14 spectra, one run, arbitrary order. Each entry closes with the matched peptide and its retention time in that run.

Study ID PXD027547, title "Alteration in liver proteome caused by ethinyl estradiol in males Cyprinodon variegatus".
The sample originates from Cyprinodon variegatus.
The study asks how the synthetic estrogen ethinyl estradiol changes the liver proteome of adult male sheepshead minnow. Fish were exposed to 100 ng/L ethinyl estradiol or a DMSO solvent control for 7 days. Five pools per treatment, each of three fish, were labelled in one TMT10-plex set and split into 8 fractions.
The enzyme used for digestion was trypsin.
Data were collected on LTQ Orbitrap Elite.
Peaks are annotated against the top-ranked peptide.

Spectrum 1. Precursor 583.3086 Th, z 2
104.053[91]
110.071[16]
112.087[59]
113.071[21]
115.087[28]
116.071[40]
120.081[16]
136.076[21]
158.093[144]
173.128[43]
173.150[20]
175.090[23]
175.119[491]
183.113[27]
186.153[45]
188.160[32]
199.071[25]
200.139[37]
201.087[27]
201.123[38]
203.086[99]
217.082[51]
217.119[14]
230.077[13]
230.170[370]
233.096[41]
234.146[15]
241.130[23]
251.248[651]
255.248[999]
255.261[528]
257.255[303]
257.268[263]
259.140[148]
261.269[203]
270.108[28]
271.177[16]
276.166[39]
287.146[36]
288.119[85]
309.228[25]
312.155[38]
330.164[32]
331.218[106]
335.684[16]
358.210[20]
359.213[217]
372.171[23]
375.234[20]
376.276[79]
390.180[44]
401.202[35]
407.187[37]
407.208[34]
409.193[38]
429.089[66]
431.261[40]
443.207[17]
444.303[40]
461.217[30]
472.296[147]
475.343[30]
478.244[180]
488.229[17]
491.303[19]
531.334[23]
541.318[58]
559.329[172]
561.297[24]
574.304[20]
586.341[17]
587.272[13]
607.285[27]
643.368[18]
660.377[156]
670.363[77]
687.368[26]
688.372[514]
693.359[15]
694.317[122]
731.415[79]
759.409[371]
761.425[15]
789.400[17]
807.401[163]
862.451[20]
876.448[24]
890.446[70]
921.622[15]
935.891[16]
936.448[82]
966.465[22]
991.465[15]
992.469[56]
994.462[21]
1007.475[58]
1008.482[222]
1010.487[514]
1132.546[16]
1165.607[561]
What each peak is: y1 +R at 175.119; y2 +T at 276.166; y3 +M at 407.208; y4 +A at 478.244; y5 +E at 607.285; y6 +S at 694.317; y7 +L at 807.401; b1 +(tmt)-E at 359.213; b2 +L at 472.296; b3 +S at 559.329; b4 +E at 688.372; b5 +A at 759.409; b6 +M at 890.446; y1-NH3 at 158.093; y2-NH3 at 259.140; y3-NH3 at 390.180; y4-NH3 at 461.217; b3-H2O at 541.318; b4-H2O at 670.363; a1 at 331.218; a2 at 444.303; a3 at 531.334; a4 at 660.377; a5 at 731.415; a6 at 862.451; p-H2O^2 at 574.304; p at 1165.607; int SEA-H2O at 270.108; int SEA at 288.119; int LSE-H2O at 312.155; int LSE at 330.164; int LSEA at 401.202; Imm-M at 104.053; Imm-R-NH3 at 112.087; cleaved tag at 230.170
Possible peptides:
  (tmt)-ELSEAMTR [confident]
tR = 75.4 min

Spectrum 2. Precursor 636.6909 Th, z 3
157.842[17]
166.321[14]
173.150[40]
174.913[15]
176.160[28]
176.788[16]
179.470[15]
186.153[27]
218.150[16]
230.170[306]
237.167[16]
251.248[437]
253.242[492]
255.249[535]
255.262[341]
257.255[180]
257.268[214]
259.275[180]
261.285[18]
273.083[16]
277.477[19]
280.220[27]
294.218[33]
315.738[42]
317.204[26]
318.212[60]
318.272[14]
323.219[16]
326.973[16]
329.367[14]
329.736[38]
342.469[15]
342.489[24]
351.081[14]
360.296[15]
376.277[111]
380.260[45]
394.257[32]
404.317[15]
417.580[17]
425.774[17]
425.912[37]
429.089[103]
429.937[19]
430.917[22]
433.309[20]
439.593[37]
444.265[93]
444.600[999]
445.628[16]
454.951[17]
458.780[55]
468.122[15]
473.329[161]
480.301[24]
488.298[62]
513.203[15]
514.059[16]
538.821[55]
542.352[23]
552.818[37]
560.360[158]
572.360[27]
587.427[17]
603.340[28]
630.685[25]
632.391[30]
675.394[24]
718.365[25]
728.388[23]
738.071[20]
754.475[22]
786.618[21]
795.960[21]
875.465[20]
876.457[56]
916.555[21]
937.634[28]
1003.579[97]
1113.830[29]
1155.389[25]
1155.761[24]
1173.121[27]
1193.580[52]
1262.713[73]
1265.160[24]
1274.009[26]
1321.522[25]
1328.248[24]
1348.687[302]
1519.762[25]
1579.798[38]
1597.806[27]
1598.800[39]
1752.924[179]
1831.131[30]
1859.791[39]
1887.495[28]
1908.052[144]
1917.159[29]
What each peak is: y1 +K(tmt) at 376.277; y2 +P at 473.329; y2^2 at 237.167; y3 +S at 560.360; y4 +D at 675.394; b1 +(tmt)-K(tmt) at 587.427; b1^2 at 294.218; b2^2 +A at 329.736; b3^2 +E at 394.257; b4 +E at 916.555; b4^2 at 458.780; b5 +S at 1003.579; b6^2 +T at 552.818; b8 +ED at 1348.687; b9^2 +S at 718.365; y3-H2O at 542.352; p-H2O^3 at 630.685; p at 1908.052; cleaved tag at 230.170
Possible peptides:
  (tmt)-K(tmt)AEESTEDSPK(tmt) [confident]
tR = 54.2 min

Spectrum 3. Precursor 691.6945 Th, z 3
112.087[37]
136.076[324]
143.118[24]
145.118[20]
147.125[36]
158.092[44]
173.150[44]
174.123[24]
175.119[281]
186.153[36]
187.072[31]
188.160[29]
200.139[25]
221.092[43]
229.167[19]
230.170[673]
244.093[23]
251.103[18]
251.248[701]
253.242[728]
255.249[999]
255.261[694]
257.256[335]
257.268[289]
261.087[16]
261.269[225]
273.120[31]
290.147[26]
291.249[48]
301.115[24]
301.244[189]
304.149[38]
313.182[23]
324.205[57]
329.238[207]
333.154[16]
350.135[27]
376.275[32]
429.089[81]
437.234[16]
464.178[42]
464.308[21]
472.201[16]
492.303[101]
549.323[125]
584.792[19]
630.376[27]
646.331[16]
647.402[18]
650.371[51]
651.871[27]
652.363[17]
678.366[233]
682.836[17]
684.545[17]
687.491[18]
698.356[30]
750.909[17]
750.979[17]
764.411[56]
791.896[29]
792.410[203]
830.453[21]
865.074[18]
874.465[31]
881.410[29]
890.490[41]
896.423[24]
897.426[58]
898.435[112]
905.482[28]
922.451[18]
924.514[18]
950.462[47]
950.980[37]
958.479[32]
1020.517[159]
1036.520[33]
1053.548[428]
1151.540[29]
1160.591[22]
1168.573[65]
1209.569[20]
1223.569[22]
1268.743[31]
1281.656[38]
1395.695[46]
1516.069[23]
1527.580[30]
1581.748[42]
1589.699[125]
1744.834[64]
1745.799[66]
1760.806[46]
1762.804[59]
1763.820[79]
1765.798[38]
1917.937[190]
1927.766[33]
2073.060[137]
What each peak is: y1 +R at 175.119; y2 +D at 290.147; y3 +K(tmt) at 647.402; y3^2 at 324.205; y5 +NE at 890.490; y6 +Y at 1053.548; y7 +D at 1168.573; y7^2 at 584.792; y8 +I at 1281.656; y9 +N at 1395.695; y9^2 at 698.356; y12 +YGE at 1744.834; b1 +(tmt)-V at 329.238; b2 +Y at 492.303; b3 +G at 549.323; b4 +E at 678.366; b5 +N at 792.410; b6 +I at 905.482; b7 +D at 1020.517; y1-NH3 at 158.092; y2-NH3 at 273.120; y3-NH3 at 630.376; y5-NH3^2 at 437.234; y6-NH3 at 1036.520; y7-NH3 at 1151.540; a1 at 301.244; a2 at 464.308; a4 at 650.371; a5 at 764.411; p at 2073.060; int GEN at 301.115; int YGE at 350.135; int YGEN at 464.178; int ENID at 472.201; Imm-R-NH3 at 112.087; Imm-Y at 136.076; cleaved tag at 230.170
Possible peptides:
  (tmt)-VYGENIDYNEK(tmt)DR [confident]
tR = 86.5 min

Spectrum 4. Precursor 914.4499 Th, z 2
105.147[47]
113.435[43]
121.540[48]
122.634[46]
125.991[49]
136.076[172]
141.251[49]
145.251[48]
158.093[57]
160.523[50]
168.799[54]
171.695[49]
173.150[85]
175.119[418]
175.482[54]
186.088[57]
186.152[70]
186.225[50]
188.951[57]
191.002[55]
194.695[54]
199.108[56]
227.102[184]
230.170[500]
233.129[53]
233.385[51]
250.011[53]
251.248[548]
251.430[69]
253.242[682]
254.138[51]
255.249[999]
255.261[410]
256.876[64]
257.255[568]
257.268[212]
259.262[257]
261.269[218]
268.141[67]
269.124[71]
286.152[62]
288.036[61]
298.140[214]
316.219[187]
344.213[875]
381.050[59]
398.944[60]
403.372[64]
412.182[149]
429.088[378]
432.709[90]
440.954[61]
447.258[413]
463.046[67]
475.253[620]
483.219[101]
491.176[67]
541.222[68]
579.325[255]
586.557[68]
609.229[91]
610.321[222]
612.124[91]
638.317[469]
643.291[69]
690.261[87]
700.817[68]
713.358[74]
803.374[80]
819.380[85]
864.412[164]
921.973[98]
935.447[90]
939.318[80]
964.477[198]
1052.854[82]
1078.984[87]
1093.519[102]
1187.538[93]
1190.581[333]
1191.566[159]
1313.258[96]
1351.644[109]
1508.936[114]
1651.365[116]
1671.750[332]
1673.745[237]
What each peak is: y1 +R at 175.119; y4 +YLQ at 579.325; y8 at 964.477; y9 +E at 1093.519; y10 +P at 1190.581; b1 +(tmt)-N at 344.213; b2 +M at 475.253; b3 +Y at 638.317; b5 +PE at 864.412; b6 +A at 935.447; y1-NH3 at 158.093; y2-NH3 at 286.152; a1 at 316.219; a2 at 447.258; a3 at 610.321; int PEA at 298.140; int PEAN at 412.182; int PEANA at 483.219; Imm-Y at 136.076; cleaved tag at 230.170
Possible peptides:
  (tmt)-NMYPEANAEYLQR [confident]
tR = 102.4 min

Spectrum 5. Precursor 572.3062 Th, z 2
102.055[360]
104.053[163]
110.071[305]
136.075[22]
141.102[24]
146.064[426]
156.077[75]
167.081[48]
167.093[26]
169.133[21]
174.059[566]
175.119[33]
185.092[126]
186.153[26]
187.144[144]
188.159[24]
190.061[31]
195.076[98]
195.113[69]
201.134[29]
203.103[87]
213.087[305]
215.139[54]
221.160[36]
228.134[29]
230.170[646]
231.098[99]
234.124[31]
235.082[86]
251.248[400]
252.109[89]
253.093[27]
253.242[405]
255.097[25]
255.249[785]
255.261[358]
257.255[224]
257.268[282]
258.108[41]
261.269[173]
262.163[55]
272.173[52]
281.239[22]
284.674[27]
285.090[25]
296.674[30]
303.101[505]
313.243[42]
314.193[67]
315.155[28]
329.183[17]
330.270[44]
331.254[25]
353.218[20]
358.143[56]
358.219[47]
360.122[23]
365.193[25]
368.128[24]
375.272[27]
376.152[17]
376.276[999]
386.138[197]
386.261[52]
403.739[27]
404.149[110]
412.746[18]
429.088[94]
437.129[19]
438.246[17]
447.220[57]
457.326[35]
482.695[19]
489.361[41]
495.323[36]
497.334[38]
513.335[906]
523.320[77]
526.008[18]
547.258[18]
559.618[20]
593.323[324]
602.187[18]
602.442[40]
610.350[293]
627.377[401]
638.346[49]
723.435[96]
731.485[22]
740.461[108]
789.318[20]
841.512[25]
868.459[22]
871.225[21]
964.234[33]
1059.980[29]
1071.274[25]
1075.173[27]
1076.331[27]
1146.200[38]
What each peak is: y1 +K(tmt) at 376.276; y2 +H at 513.335; y3 +N at 627.377; y4 +L at 740.461; y5 +T at 841.512; b1 +(ac)-M at 174.059; b2 +E at 303.101; b3 +T at 404.149; y2-H2O at 495.323; y3-NH3 at 610.350; y4-NH3 at 723.435; y5-NH3^2 at 412.746; b2-H2O at 285.090; b3-H2O at 386.138; a1 at 146.064; a3 at 376.152; int TL-CO at 187.144; int ET-CO at 203.103; int ET-H2O at 213.087; int TL at 215.139; int LN at 228.134; int ET at 231.098; int NH at 252.109; int TLN at 329.183; int LNH at 365.193; Imm-E at 102.055; Imm-M at 104.053; Imm-H at 110.071; cleaved tag at 230.170
Possible peptides:
  (ac)-METLNHK(tmt) [confident]
tR = 79.2 min

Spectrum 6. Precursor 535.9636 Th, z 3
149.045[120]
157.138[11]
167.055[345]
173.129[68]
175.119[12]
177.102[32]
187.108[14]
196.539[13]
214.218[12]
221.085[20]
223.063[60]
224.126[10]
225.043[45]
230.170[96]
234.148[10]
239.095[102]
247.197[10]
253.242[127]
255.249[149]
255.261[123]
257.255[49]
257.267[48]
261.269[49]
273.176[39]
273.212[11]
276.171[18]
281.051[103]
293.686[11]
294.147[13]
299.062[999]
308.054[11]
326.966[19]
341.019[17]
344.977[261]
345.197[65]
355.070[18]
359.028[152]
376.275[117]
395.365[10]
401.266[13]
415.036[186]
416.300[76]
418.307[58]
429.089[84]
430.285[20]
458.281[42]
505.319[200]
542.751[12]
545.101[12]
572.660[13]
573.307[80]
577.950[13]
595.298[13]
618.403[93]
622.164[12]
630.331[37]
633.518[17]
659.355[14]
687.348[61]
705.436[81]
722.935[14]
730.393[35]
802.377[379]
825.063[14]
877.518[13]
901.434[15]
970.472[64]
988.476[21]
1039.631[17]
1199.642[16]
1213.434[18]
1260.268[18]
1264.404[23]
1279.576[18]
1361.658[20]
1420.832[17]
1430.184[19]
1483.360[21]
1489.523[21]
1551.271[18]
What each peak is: y1 +K(tmt) at 376.275; y2 +E at 505.319; y3 +L at 618.403; y4 +S at 705.436; b1 +(tmt)-D at 345.197; b2 +I at 458.281; b3 +D at 573.307; b4 +G at 630.331; b5 +G at 687.348; b6 +D at 802.377; b8 +VS at 988.476; b8-H2O at 970.472; a2 at 430.285; a5 at 659.355; cleaved tag at 230.170
Possible peptides:
  (tmt)-DIDGGDVSLEK(tmt) [confident]
tR = 104.8 min

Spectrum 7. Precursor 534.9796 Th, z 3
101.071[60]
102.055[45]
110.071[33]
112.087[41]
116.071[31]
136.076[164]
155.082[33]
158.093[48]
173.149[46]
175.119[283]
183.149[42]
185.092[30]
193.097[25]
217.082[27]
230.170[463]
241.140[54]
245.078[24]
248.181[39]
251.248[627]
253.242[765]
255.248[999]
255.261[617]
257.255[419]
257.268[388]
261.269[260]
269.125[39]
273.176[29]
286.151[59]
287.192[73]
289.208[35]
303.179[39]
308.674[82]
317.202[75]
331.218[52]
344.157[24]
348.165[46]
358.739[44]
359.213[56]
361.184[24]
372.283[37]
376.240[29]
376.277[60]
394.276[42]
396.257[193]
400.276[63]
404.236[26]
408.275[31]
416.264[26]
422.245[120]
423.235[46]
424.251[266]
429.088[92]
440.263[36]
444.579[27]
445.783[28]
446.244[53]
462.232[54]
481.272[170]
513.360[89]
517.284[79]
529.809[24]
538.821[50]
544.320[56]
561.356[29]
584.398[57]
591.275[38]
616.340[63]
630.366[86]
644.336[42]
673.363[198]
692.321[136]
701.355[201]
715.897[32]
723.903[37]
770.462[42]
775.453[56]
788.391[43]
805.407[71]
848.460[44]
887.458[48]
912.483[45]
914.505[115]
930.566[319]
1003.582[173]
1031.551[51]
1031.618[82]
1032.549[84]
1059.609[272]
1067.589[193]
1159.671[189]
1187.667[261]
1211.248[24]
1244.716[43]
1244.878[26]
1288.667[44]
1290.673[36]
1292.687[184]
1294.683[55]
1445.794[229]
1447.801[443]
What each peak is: y1 +R at 175.119; y2 +Q at 303.179; y3 +I at 416.264; y4 +Q at 544.320; y5 +E at 673.363; y6 +D at 788.391; y7 +V at 887.458; y8 +K(tmt) at 1244.716; b1 +(tmt)-E at 359.213; b2^2 +K(tmt) at 358.739; b3^2 +V at 408.275; b4 +D at 930.566; b5 +E at 1059.609; b6 +Q at 1187.667; y1-NH3 at 158.093; y2-NH3 at 286.151; a1 at 331.218; a5 at 1031.618; a6 at 1159.671; Imm-Q at 101.071; Imm-E at 102.055; Imm-R-NH3 at 112.087; cleaved tag at 230.170
Possible peptides:
  (tmt)-EK(tmt)VDEQIQR [confident]
Looks chimeric with: (tmt)-GHGYGPLTETGER, 3+, precursor 534.94. Ions: y3 at 361.184; b2 at 424.251; y4 at 462.232; b3 at 481.272; y5 at 591.275; b4 at 644.336; y6 at 692.321; b5 at 701.355; y7 at 805.407
tR = 61.0 min

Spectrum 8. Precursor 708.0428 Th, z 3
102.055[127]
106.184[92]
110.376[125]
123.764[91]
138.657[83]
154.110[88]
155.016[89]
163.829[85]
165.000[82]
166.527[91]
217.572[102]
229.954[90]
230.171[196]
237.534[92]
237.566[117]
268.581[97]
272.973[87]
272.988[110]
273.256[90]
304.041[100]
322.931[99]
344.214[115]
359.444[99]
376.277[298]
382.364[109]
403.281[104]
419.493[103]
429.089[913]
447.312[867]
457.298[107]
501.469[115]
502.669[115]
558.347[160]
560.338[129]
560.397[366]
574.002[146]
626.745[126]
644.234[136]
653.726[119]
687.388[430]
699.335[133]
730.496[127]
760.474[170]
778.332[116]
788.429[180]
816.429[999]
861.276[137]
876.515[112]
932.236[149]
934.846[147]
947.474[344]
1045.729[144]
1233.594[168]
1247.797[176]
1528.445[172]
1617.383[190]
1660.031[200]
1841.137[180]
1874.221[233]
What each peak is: y1 +K(tmt) at 376.277; y2 +A at 447.312; y3 +I at 560.397; y5 +EA at 760.474; b1 +(tmt)-N at 344.214; b2 +L at 457.298; b3 +T at 558.347; b4 +E at 687.388; b5 +E at 816.429; b6 +M at 947.474; Imm-E at 102.055; cleaved tag at 230.171
Possible peptides:
  (tmt)-NLTEEMATQDEAIAK(tmt) [confident]
tR = 115.5 min

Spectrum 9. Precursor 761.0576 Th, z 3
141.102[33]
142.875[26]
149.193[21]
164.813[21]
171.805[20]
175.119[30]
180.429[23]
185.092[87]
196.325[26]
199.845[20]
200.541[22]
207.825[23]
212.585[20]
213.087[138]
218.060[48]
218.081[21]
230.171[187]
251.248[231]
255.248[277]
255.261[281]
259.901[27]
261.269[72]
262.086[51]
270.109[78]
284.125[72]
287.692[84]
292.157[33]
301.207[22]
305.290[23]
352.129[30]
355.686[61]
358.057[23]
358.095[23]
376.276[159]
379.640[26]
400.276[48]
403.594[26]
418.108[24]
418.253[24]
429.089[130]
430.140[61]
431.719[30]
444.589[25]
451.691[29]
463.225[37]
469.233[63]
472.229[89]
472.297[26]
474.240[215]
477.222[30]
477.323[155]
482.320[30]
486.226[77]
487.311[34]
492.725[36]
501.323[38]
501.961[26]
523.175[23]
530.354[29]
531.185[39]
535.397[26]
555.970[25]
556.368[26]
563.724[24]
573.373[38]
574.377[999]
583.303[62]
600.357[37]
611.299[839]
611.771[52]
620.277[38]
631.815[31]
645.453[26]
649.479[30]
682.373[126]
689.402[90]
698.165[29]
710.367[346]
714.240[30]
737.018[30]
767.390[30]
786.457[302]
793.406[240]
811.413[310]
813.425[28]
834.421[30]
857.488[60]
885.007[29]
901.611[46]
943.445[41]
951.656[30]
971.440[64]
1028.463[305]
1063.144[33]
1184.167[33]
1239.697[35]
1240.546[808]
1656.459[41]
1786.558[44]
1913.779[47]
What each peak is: y1 +K(tmt) at 376.276; y2 +T at 477.323; y3 +P at 574.377; y3^2 at 287.692; y4 +D at 689.402; y5 +P at 786.457; y6 +A at 857.488; b2 +(tmt)-ED at 474.240; b3 +H at 611.299; b4 +V at 710.367; b4^2 at 355.686; b5 +T at 811.413; b6 +C(cam) at 971.440; b6^2 at 486.226; b7 +G at 1028.463; b9 +PD at 1240.546; y3-H2O at 556.368; b5-H2O at 793.406; b6-H2O^2 at 477.222; b9-H2O^2 at 611.771; a3 at 583.303; a4 at 682.373; a6 at 943.445; int PD-CO at 185.092; int PD at 213.087; int C(cam)G at 218.060; int TC(cam) at 262.086; int GPD at 270.109; int PDA at 284.125; int C(cam)GPD at 430.140; cleaved tag at 230.171
Possible peptides:
  (tmt)-EDHVTC(cam)GPDALAPDPTK(tmt) [confident]
tR = 89.0 min

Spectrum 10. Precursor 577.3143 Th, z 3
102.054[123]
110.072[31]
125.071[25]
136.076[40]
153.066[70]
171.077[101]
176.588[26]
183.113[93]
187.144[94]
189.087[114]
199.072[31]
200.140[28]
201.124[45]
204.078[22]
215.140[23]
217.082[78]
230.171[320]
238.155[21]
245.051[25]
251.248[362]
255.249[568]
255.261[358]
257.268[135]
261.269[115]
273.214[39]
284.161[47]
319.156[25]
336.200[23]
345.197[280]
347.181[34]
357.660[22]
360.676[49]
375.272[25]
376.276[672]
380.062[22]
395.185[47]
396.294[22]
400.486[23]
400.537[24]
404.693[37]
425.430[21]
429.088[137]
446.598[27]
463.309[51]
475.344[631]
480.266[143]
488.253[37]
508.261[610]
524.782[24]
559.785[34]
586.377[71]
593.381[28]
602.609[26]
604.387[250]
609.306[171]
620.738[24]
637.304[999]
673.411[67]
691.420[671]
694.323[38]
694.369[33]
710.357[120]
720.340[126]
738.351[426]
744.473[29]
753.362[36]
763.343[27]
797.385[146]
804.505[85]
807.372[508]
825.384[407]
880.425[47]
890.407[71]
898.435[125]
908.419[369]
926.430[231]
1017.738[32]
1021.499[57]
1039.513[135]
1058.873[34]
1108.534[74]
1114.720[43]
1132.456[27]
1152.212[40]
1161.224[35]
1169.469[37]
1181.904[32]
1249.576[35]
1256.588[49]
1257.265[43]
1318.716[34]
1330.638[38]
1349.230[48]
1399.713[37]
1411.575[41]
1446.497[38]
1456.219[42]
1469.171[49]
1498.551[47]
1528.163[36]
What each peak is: y1 +K(tmt) at 376.276; y2 +V at 475.344; y3 +E at 604.387; y4 +S at 691.420; y5 +L at 804.505; b1 +(tmt)-D at 345.197; b2 +Y at 508.261; b3 +E at 637.304; b4 +T at 738.351; b5 +S at 825.384; b6 +T at 926.430; b7 +L at 1039.513; y3-H2O at 586.377; y4-H2O at 673.411; b4-H2O at 720.340; b5-H2O at 807.372; b6-H2O at 908.419; b7-H2O at 1021.499; b8-H2O at 1108.534; a2 at 480.266; a3 at 609.306; a4 at 710.357; a5 at 797.385; a6 at 898.435; int TS-H2O at 171.077; int LS-H2O at 183.113; int TL-CO at 187.144; int TS at 189.087; int SE-H2O at 199.072; int LS at 201.124; int TL at 215.140; int SE at 217.082; Imm-E at 102.054; Imm-Y at 136.076; cleaved tag at 230.171
Possible peptides:
  (tmt)-DYETSTLSEVK(tmt) [confident]
tR = 101.9 min

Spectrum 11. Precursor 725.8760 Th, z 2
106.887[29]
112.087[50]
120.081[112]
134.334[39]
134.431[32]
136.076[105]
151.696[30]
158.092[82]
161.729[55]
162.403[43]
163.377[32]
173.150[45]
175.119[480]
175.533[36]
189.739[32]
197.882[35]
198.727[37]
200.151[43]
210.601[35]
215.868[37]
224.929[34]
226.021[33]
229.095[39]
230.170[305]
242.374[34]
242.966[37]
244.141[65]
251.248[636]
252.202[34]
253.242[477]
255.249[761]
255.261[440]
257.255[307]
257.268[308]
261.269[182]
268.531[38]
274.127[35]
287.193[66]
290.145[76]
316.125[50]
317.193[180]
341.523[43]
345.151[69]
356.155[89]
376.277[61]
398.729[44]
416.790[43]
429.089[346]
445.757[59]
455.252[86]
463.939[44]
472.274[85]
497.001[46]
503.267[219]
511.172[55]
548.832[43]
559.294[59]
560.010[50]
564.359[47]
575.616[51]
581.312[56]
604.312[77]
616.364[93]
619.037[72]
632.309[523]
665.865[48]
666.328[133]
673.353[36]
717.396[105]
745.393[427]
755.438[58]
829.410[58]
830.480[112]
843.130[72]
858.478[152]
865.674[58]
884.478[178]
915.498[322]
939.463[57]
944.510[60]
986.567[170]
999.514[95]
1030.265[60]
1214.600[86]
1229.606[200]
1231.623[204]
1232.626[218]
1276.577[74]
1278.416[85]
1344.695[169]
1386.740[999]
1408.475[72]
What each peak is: y1 +R at 175.119; y2 +D at 290.145; b1 +(tmt)-G at 287.193; b3 +TD at 503.267; b4 +E at 632.309; b5 +L at 745.393; b6 +L at 858.478; b7 +G at 915.498; y1-NH3 at 158.092; y7-CH4SO at 755.438; y8-CH4SO at 884.478; y9-CH4SO at 999.514; a4 at 604.312; a5 at 717.396; a6 at 830.480; Imm-R-NH3 at 112.087; cleaved tag at 230.170
Possible peptides:
  (tmt)-GTDELLGVM(ox)DR [confident]
tR = 98.0 min

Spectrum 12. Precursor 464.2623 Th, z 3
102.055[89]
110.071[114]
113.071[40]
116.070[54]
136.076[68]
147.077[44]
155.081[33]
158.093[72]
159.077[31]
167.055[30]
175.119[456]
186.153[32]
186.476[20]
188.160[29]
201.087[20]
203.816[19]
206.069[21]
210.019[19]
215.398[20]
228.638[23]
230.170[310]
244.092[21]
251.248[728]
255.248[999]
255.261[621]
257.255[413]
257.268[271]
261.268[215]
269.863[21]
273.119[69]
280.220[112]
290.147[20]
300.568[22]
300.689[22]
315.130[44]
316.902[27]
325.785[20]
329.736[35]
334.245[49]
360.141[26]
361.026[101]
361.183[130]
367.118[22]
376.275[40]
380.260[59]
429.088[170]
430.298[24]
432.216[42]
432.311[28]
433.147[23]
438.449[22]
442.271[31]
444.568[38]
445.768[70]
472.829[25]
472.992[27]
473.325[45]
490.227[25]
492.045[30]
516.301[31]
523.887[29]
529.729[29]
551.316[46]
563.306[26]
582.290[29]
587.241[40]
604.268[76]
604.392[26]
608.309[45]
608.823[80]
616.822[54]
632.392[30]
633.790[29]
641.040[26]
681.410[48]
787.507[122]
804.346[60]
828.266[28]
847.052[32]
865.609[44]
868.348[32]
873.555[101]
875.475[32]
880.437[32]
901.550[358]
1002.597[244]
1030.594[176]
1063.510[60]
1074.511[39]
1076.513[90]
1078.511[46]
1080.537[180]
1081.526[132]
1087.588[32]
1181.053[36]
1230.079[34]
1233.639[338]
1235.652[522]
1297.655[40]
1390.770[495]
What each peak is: y1 +R at 175.119; y2 +D at 290.147; y3 +A at 361.183; y4 +E at 490.227; y5 +N at 604.268; y7 +AE at 804.346; b2^2 +(tmt)-K(tmt)A at 329.736; b3 +E at 787.507; b4 +N at 901.550; b5 +E at 1030.594; b6^2 +A at 551.316; y1-NH3 at 158.093; y2-NH3 at 273.119; y5-NH3 at 587.241; b4-H2O^2 at 442.271; a4 at 873.555; a5 at 1002.597; p at 1390.770; Imm-E at 102.055; cleaved tag at 230.170
Possible peptides:
  (tmt)-K(tmt)AENEADR [confident]
tR = 35.7 min

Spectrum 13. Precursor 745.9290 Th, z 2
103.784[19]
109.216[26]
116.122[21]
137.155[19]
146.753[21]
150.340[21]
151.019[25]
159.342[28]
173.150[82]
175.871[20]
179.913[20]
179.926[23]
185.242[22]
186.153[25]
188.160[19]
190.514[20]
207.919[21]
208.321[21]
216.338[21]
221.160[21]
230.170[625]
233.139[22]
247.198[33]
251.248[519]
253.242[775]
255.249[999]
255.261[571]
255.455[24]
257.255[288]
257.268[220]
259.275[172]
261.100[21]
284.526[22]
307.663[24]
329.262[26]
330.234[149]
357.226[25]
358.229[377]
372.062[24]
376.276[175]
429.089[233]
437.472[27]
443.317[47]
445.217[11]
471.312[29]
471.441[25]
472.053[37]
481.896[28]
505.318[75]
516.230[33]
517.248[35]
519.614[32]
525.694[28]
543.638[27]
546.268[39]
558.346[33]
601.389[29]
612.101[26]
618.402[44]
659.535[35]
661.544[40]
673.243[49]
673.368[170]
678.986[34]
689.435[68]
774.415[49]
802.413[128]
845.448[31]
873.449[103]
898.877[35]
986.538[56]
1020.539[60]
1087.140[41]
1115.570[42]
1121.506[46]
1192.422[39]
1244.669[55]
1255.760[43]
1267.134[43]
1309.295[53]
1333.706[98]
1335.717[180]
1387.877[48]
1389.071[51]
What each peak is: y1 +K(tmt) at 376.276; y2 +E at 505.318; y3 +L at 618.402; y4 +A at 689.435; y7 +SDE at 1020.539; b1 +(tmt)-Q at 358.229; b2 +I at 471.312; b3 +S at 558.346; b4 +D at 673.368; b5 +E at 802.413; b6 +A at 873.449; b7 +L at 986.538; b8 +E at 1115.570; a1 at 330.234; a2 at 443.317; a5 at 774.415; cleaved tag at 230.170
Possible peptides:
  (tmt)-QISDEALEK(tmt) [confident]
tR = 93.1 min

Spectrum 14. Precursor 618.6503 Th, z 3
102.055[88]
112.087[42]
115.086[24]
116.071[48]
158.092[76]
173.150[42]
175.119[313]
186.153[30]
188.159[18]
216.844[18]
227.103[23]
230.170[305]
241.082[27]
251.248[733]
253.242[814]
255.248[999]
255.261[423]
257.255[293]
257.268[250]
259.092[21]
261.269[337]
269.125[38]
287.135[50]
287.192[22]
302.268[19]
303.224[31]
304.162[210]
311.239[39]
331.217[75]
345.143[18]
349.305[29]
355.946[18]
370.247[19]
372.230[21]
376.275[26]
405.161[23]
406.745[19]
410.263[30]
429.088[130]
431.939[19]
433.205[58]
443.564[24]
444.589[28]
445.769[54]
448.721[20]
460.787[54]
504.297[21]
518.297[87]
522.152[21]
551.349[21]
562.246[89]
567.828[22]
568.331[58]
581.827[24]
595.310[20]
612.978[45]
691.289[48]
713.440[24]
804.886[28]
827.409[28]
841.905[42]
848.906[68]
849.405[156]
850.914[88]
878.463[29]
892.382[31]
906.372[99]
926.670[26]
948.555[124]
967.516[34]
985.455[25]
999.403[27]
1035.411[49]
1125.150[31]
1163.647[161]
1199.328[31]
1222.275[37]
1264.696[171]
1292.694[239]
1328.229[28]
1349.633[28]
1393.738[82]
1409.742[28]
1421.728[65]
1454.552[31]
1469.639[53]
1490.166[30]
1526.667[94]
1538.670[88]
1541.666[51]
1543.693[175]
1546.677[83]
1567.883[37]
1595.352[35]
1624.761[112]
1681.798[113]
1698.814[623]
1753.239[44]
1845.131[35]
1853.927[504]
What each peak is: y1 +R at 175.119; y2 +E at 304.162; y3 +E at 433.205; y4 +E at 562.246; y5 +E at 691.289; y7 +SQ at 906.372; y8 +E at 1035.411; b1 +(tmt)-T at 331.217; b3^2 +MK(tmt) at 410.263; b4 +E at 948.555; b5^2 +S at 518.297; b6 +Q at 1163.647; b7 +E at 1292.694; b8 +E at 1421.728; y1-NH3 at 158.092; y2-NH3 at 287.135; a1 at 303.224; a7 at 1264.696; a8 at 1393.738; p-NH3^3 at 612.978; p at 1853.927; Imm-E at 102.055; Imm-R-NH3 at 112.087; cleaved tag at 230.170
Possible peptides:
  (tmt)-TMK(tmt)ESQEEEER [confident]
tR = 48.4 min